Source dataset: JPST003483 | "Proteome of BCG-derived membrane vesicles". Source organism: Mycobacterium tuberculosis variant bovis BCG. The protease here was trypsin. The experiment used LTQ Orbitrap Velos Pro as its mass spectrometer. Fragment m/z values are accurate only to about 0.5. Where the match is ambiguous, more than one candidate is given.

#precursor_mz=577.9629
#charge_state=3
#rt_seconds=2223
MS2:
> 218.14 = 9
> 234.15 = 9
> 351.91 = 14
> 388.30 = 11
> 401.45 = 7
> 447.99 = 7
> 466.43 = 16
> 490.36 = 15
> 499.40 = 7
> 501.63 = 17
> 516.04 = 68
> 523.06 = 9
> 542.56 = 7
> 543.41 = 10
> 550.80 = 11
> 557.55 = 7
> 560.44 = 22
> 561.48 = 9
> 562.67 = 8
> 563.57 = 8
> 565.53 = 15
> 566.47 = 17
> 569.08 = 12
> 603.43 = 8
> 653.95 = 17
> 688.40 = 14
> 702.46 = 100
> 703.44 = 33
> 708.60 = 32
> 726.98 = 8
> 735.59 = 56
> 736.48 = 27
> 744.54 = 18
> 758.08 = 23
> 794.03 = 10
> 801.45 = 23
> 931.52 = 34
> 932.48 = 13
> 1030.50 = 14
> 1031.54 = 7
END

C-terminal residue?
Lysine (K)

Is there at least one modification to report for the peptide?
Modifications to report: none.

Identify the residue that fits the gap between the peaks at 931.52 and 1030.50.
They sit 98.98 apart, and that matches valine (V) (residue mass 99.07).

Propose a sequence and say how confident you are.
MLDSLQDQVWQAVAK
Assignment confidence: confident

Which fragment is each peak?
218.14 (y(2)), 351.91 (y(6)++), 388.30 (y(4)), 401.45 (y(7)++), 466.43 (b(8)++), 499.40 (y(5)-NH3), 516.04 (b(9)++), 523.06 (y(9)++), 560.44 (b(5)), 561.48 (b(5) isotope), 688.40 (b(6)), 702.46 (y(6)), 703.44 (y(6) isotope), 708.60 (b(12)++), 735.59 (y(13)-H2O++), 744.54 (y(13)++), 758.08 (b(13)++), 931.52 (b(8)), 932.48 (b(8) isotope), 1030.50 (b(9)), 1031.54 (b(9) isotope)

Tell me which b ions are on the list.
b5, b6, b8, b9, b12 and b13.

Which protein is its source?
Protease 4 (sppA, A0AA44LKH5), residues 220 to 234 (shared; other genes: 1).

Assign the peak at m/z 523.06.
The peak at m/z 523.06 is y(9)++: the last 9 residues (DQVWQAVAK), charge 2+.

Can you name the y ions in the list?
y2, y4, y6, y7, y9 and y13.